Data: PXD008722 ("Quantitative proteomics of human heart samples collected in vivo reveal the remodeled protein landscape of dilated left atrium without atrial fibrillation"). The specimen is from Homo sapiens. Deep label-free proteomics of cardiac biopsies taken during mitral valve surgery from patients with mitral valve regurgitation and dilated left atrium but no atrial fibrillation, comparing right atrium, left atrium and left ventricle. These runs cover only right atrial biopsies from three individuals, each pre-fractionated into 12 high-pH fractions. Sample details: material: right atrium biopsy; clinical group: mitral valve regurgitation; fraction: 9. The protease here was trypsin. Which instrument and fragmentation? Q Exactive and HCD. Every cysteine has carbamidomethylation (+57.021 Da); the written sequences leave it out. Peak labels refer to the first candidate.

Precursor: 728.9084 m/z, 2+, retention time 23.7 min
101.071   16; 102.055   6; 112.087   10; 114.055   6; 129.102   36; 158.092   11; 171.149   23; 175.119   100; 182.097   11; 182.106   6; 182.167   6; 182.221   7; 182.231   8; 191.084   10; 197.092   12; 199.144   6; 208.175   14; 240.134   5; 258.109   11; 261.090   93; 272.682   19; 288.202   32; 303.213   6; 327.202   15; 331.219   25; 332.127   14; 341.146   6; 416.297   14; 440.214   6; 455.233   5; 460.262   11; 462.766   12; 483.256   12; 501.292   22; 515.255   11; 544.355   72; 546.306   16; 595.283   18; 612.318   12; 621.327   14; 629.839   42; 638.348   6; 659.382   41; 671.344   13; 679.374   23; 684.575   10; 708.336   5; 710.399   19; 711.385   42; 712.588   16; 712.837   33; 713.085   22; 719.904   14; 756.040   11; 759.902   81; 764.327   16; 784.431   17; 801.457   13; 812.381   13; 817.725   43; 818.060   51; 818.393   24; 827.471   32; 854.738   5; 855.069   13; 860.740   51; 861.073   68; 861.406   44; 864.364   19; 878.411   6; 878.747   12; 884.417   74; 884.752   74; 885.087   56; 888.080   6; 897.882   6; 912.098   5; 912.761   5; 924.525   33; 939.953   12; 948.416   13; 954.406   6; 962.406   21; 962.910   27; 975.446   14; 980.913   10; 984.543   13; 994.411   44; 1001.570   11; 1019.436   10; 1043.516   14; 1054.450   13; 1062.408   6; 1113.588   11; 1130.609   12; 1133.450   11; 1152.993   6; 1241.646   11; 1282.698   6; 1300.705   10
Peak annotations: y1 +R at 175.12, y2 +R at 331.22, y3 +E at 460.26, y6 +LVE at 801.46, y8 +TV at 1001.57, y8(2+) at 501.29, y9 +E at 1130.61, y10(2+) +Q at 629.84, y11(2+) +V at 679.37, b2 +VV at 199.14, b3 +Q at 327.20, b11 at 1282.70, y1-17 at 158.09, y5-17 at 671.34, y6-17 at 784.43, y8-17 at 984.54, y9-17 at 1113.59, y10-17 at 1241.65, y10-17(2+) at 621.33, b6-18 at 638.35, a2 at 171.15, parent-18(2+) at 719.90, Imm-Q at 101.07, Imm-E at 102.06, Imm-R-17 at 112.09
Proposed sequence: VVQETVLVEERR - 99%
Bond coverage: 8 of 11
Protein match: Band 4.1-like protein 3 (EPB41L3, Q9Y2J2)
Position in protein: 851-862
Observed mass: 1455.802 Da
Order not shown by the fragments: T5-V6, L7-E9